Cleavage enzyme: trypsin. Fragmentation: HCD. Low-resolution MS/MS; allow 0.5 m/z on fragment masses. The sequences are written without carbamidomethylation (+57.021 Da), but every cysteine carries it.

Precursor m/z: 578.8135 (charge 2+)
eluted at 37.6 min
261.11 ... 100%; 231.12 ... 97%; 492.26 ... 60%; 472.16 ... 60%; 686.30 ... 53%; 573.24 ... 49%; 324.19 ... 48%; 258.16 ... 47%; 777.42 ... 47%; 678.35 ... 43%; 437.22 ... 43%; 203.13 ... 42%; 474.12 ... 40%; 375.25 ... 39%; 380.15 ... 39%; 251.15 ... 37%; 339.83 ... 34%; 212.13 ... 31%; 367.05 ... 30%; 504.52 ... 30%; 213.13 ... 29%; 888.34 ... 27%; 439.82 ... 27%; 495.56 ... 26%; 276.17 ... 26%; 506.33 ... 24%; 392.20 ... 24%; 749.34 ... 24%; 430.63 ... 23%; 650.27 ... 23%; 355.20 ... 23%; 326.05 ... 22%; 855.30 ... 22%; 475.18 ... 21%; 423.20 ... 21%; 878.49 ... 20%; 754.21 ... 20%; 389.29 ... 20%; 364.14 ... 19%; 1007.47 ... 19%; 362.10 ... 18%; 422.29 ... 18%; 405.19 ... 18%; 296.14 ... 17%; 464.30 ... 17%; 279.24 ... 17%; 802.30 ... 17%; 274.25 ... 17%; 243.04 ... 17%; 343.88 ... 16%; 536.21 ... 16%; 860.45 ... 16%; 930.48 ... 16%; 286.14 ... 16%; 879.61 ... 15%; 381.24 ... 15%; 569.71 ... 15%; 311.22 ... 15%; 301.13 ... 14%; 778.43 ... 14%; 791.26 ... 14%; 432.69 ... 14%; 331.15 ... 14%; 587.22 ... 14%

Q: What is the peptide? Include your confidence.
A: {"KIIHWVTEM": 0.99}

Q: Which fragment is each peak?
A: y2 = 279.24; b5++ = 339.83; b3 = 355.20; y3-H2O = 362.10; y3 = 380.15; b4 = 492.26; p-H2O++ = 569.71; b5 = 678.35; b6 = 777.42; b6 iso1 = 778.43; y6 = 802.30; b7-H2O = 860.45; b7 = 878.49; b8 = 1007.47